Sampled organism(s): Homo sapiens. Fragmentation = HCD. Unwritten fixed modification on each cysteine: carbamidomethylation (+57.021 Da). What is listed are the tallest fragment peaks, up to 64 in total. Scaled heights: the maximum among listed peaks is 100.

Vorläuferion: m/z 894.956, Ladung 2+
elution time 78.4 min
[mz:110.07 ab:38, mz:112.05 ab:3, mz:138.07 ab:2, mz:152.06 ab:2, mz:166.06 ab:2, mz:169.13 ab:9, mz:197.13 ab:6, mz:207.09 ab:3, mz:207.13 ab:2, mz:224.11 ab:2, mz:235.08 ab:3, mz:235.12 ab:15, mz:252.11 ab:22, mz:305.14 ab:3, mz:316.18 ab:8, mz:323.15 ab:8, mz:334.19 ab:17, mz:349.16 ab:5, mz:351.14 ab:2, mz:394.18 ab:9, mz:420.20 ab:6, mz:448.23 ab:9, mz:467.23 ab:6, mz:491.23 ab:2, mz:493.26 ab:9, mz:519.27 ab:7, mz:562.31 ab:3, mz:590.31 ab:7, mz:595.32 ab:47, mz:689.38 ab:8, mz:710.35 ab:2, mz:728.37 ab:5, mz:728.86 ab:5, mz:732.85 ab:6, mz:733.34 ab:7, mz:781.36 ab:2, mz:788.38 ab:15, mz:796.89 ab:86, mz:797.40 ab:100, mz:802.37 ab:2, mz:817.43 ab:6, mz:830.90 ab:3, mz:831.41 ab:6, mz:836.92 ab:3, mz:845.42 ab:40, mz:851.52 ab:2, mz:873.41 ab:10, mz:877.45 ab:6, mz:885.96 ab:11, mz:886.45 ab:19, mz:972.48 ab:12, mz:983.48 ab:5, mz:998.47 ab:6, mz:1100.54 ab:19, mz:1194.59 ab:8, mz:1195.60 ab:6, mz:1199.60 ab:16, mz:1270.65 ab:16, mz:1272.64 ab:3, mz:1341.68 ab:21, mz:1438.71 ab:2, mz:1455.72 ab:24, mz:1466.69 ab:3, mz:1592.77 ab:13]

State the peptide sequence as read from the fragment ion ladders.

Precursor neutral mass is 1787.897 Da (m/z 894.956, charge state 2+).

The y series is read from the C-terminus and starts from water plus a proton (19.018):
y 595.32: +576.30 = a gap, left open
y 710.35: +115.03 = D
y 873.41: +163.06 = Y
y 972.48: +99.07 = V
y 1100.54: +128.06 = Q
y 1199.60: +99.06 = V
y 1270.65: +71.05 = A
y 1341.68: +71.03 = A
y 1455.72: +114.04 = N
y 1592.77: +137.05 = H
Last y ion to MH+: 196.13 = maybe P + V; order not shown

Reading the b ions from the N-terminus, with a proton (1.007) as the start:
b2 197.13: +196.12 = maybe P + V; order not shown
b3 334.19: +137.06 = H
b4 448.23: +114.04 = N
b5 519.27: +71.04 = A
b6 590.31: +71.04 = A
b7 689.38: +99.07 = V
b8 817.43: +128.05 = Q
b 1194.59: +377.16 = a gap, left open
Step from the last b ion to MH+ less water: 576.30 = a gap, left open

That gives {196.12}HNAAVQVYD{576.30}; these steps do not settle the rest.

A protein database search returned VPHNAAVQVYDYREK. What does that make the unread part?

Gap 196.12 -> VP (196.121)
Gap 576.30 -> YREK (576.302)
The whole peptide comes to 1787.895 Da, against 1787.897 measured.

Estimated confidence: secure, 99%
Matched peaks:
* 797.40 = y13++ 13C
* 796.89 = y13++
* 595.32 = y4
* 845.42 = y14++
* 110.07 = immonium H
* 1455.72 = y12
* 252.11 = int(HN)
* 1341.68 = y11
* 1100.54 = y8
* 886.45 = parent-NH3++
* 334.19 = b3
* 1270.65 = y10
* 1199.60 = y9
* 235.12 = int(PH)
* 788.38 = y13-NH3++
* 1592.77 = y13
* 972.48 = y7
* 885.96 = parent-H2O++
* 873.41 = y6
* 169.13 = a2
* 448.23 = b4
* 394.18 = int(HNAA)
* 316.18 = b3-H2O
* 1194.59 = b11
* 323.15 = int(HNA)
* 689.38 = b7
* 590.31 = b6
* 519.27 = b5
* 197.13 = b2
* 817.43 = b8
* 420.20 = int(PHNA)
* 349.16 = int(PHN)
* 728.37 = y12++
* 562.31 = a6
* 836.92 = y14-NH3++
* 1438.71 = y12-NH3
* 224.11 = int(HN-CO)
* 207.13 = int(PH-CO)
* 710.35 = y5